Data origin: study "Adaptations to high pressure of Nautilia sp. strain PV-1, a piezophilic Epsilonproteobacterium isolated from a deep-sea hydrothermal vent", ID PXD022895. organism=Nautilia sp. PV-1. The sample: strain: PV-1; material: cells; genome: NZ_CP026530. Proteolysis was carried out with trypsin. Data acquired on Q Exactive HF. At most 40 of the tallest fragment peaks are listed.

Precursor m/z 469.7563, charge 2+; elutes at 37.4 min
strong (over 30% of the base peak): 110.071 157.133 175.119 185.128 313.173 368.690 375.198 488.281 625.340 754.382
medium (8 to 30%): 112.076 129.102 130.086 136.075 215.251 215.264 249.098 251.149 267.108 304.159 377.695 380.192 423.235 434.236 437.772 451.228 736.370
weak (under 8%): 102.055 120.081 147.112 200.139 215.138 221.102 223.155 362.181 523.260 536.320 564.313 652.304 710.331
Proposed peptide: ALEHLAER
Posterior probability: 0.99
Alternatives: none
PTMs: none
Formula: C40H67N13O13
Calculated mass: 937.4981 Da
Error: -0.1 ppm
Explained intensity: 86%
Cleavages seen: 7 of 7
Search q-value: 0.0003
Source protein: NADH-ubiquinone oxidoreductase (NAMH_1421, B9L625)
Location: 219-226
Fragment assignments: {"102.055": "immonium E", "110.071": "immonium H", "157.133": "a2", "175.119": "y1", "185.128": "b2", "223.155": "internal HL-CO", "249.098": "internal EH-H2O", "251.149": "internal HL", "267.108": "internal EH", "304.159": "y2", "313.173": "y5++", "362.181": "internal LEH-H2O", "368.690": "y6-H2O++", "375.198": "y3", "377.695": "y6++", "380.192": "internal LEH", "423.235": "a4", "434.236": "y7++", "451.228": "b4", "488.281": "y4", "536.320": "a5", "564.313": "b5", "625.340": "y5", "736.370": "y6-H2O", "754.382": "y6"}